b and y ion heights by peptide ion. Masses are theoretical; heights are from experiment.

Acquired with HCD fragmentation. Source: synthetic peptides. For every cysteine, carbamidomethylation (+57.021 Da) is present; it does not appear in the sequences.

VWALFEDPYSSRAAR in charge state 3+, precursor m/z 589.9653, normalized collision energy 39
peak(175.119, 79) <y1>
peak(246.156, 7) <y2>
peak(280.667, 2) <y5^2+>
peak(286.155, 132) <b2>
peak(317.193, 17) <y3>
peak(324.183, 9) <y6^2+>
peak(357.192, 51) <b3>
peak(405.714, 10) <y7^2+>
peak(454.241, 1000) <y8^2+>
peak(470.276, 2) <b4>
peak(511.754, 31) <y9^2+>
peak(576.276, 22) <y10^2+>
peak(647.358, 13) <y6>
peak(649.810, 69) <y11^2+>
peak(706.352, 60) <y12^2+>
peak(741.870, 98) <y13^2+>
peak(810.422, 10) <y7>
peak(834.910, 7) <y14^2+>
peak(907.474, 34) <y8>
peak(1022.501, 5) <y9>
peak(1151.544, 4) <y10>
peak(1298.612, 3) <y11>

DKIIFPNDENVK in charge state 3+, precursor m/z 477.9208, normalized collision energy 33
peak(147.113, 364) <y1>
peak(244.129, 315) <b2>
peak(246.181, 137) <y2>
peak(357.213, 564) <b3>
peak(360.224, 219) <y3>
peak(408.198, 892) <y7^2+>
peak(470.297, 1000) <b4>
peak(472.248, 43) <b8^2+>
peak(481.733, 100) <y8^2+>
peak(489.267, 264) <y4>
peak(538.275, 10) <y9^2+>
peak(604.294, 539) <y5>
peak(617.366, 531) <b5>
peak(714.419, 18) <b6>
peak(718.337, 736) <y6>
peak(815.389, 657) <y7>
peak(962.458, 15) <y8>

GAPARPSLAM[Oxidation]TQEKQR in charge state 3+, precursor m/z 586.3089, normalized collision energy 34
peak(129.066, 262) <b2>
peak(175.119, 252) <y1>
peak(216.140, 68) <y3^2+>
peak(226.119, 52) <b3>
peak(303.178, 151) <y2>
peak(344.690, 29) <y5^2+>
peak(375.716, 52) <b8^2+>
peak(395.214, 172) <y6^2+>
peak(411.235, 81) <b9^2+>
peak(431.272, 278) <y3>
peak(453.257, 111) <b5>
peak(468.732, 94) <y7^2+>
peak(484.753, 78) <b10^2+>
peak(504.251, 73) <y8^2+>
peak(535.277, 30) <b11^2+>
peak(560.315, 468) <y4>
peak(637.342, 80) <b7>
peak(652.835, 113) <y11^2+>
peak(688.374, 425) <y5>
peak(730.886, 38) <y12^2+>
peak(750.426, 169) <b8>
peak(766.404, 165) <y13^2+>
peak(789.421, 583) <y6>
peak(814.930, 1000) <y14^2+>
peak(821.463, 333) <b9>
peak(936.457, 95) <y7>
peak(968.498, 62) <b10>
peak(1007.494, 46) <y8>
peak(1069.546, 58) <b11>

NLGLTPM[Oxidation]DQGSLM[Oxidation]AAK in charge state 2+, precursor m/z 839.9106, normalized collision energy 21
peak(147.113, 35) <y1>
peak(218.150, 28) <y2>
peak(228.134, 168) <b2>
peak(285.156, 273) <b3>
peak(289.187, 51) <y3>
peak(398.240, 274) <b4>
peak(436.222, 39) <y4>
peak(499.287, 562) <b5>
peak(549.307, 18) <y5>
peak(590.770, 356) <y11^2+>
peak(596.340, 5) <b6>
peak(636.339, 16) <y6>
peak(641.294, 235) <y12^2+>
peak(693.360, 66) <y7>
peak(697.836, 50) <y13^2+>
peak(726.347, 329) <y14^2+>
peak(743.376, 21) <b7>
peak(782.889, 96) <y15^2+>
peak(821.419, 73) <y8>
peak(858.403, 32) <b8>
peak(936.445, 38) <y9>
peak(986.461, 19) <b9>
peak(1043.483, 6) <b10>
peak(1083.481, 19) <y10>
peak(1130.515, 9) <b11>
peak(1180.534, 1000) <y11>
peak(1243.599, 13) <b12>
peak(1281.581, 338) <y12>
peak(1390.634, 16) <b13>
peak(1394.665, 23) <y13>
peak(1451.687, 64) <y14>
peak(1461.671, 12) <b14>
peak(1532.708, 19) <b15>

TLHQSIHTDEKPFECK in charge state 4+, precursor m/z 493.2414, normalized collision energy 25
peak(147.113, 18) <y1>
peak(215.139, 126) <b2>
peak(307.143, 55) <y2>
peak(340.657, 186) <y5^2+>
peak(352.198, 70) <b3>
peak(409.219, 68) <b7^2+>
peak(430.864, 82) <y10^3+>
peak(463.237, 56) <b12^3+>
peak(469.226, 127) <y7^2+>
peak(517.257, 122) <b9^2+>
peak(540.256, 95) <y13^3+>
peak(555.274, 26) <b14^3+>
peak(567.289, 46) <b5>
peak(577.263, 150) <y9^2+>
peak(581.778, 54) <b10^2+>
peak(583.254, 48) <y4>
peak(585.942, 1000) <y14^3+>
peak(608.618, 52) <b15^3+>
peak(645.826, 116) <b11^2+>
peak(680.307, 128) <y5>
peak(745.851, 68) <y12^2+>
peak(809.880, 43) <y13^2+>

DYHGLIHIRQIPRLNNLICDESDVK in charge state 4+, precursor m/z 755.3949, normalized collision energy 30
peak(147.113, 360) <y1>
peak(246.181, 529) <y2>
peak(279.098, 45) <b2>
peak(416.156, 296) <b3>
peak(448.240, 70) <y4>
peak(473.178, 69) <b4>
peak(577.283, 108) <y5>
peak(586.262, 35) <b5>
peak(685.385, 141) <b17^3+>
peak(692.310, 41) <y6>
peak(699.346, 27) <b6>
peak(722.396, 116) <b12^2+>
peak(723.080, 80) <b18^3+>
peak(728.392, 48) <y18^3+>
peak(774.078, 40) <y19^3+>
peak(811.773, 98) <y20^3+>
peak(814.766, 136) <b20^3+>
peak(849.467, 134) <y21^3+>
peak(852.340, 61) <y7>
peak(857.780, 70) <b21^3+>
peak(868.474, 1000) <y22^3+>
peak(886.790, 46) <b22^3+>
peak(914.161, 221) <y23^3+>
peak(925.133, 333) <b23^3+>
peak(965.424, 39) <y8>
peak(1084.116, 69) <b18^2+>

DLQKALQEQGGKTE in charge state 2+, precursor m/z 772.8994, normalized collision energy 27
peak(148.060, 45) <y1>
peak(229.118, 453) <b2>
peak(249.108, 329) <y2>
peak(357.177, 569) <b3>
peak(377.203, 241) <y3>
peak(434.225, 199) <y4>
peak(485.272, 173) <b4>
peak(491.246, 531) <y5>
peak(556.309, 713) <b5>
peak(594.815, 376) <y11^2+>
peak(619.305, 248) <y6>
peak(648.849, 144) <b12^2+>
peak(658.844, 437) <y12^2+>
peak(669.393, 563) <b6>
peak(699.373, 1000) <b13^2+>
peak(715.386, 517) <y13^2+>
peak(748.347, 488) <y7>
peak(797.452, 313) <b7>
peak(876.406, 426) <y8>
peak(926.494, 224) <b8>
peak(989.490, 583) <y9>
peak(1054.553, 246) <b9>
peak(1060.527, 881) <y10>
peak(1111.574, 88) <b10>
peak(1168.596, 136) <b11>
peak(1188.622, 437) <y11>
peak(1296.691, 112) <b12>
peak(1316.680, 46) <y12>

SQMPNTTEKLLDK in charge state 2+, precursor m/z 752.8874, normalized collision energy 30
peak(147.113, 112) <y1>
peak(216.098, 1000) <b2>
peak(262.140, 108) <y2>
peak(347.138, 108) <b3>
peak(375.224, 58) <y3>
peak(488.308, 35) <y4>
peak(531.295, 36) <y9^2+>
peak(579.822, 478) <y10^2+>
peak(616.403, 55) <y5>
peak(645.342, 245) <y11^2+>
peak(745.445, 25) <y6>
peak(846.493, 55) <y7>
peak(947.541, 68) <y8>
peak(1061.584, 65) <y9>
peak(1130.551, 39) <b10>
peak(1158.636, 717) <y10>
peak(1243.635, 43) <b11>
peak(1289.677, 173) <y11>
peak(1358.662, 41) <b12>

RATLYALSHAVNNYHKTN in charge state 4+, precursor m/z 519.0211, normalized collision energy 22
peak(133.061, 551) <y1>
peak(250.135, 93) <y4^2+>
peak(303.174, 97) <b5^2+>
peak(329.193, 77) <b3>
peak(331.666, 136) <y5^2+>
peak(338.692, 212) <b6^2+>
peak(362.201, 137) <b10^3+>
peak(362.203, 137) <y3>
peak(388.688, 66) <y6^2+>
peak(395.235, 114) <b7^2+>
peak(399.863, 296) <y10^3+>
peak(428.874, 392) <y11^3+>
peak(438.751, 225) <b8^2+>
peak(442.277, 506) <b4>
peak(445.709, 66) <y7^2+>
peak(466.569, 373) <y12^3+>
peak(490.248, 203) <y13^3+>
peak(495.244, 181) <y8^2+>
peak(499.262, 841) <y4>
peak(507.280, 282) <b9^2+>
peak(530.762, 585) <y9^2+>
peak(542.799, 230) <b10^2+>
peak(544.602, 184) <y14^3+>
peak(571.294, 88) <b15^3+>
peak(592.333, 144) <b11^2+>
peak(599.292, 734) <y10^2+>
peak(605.341, 364) <b5>
peak(613.992, 125) <b16^3+>
peak(642.808, 1000) <y11^2+>
peak(647.674, 463) <b17^3+>
peak(649.354, 319) <b12^2+>
peak(676.378, 664) <b6>
peak(699.350, 205) <y12^2+>
peak(706.376, 616) <b13^2+>
peak(734.868, 260) <y13^2+>
peak(787.907, 100) <b14^2+>
peak(789.462, 182) <b7>
peak(876.494, 140) <b8>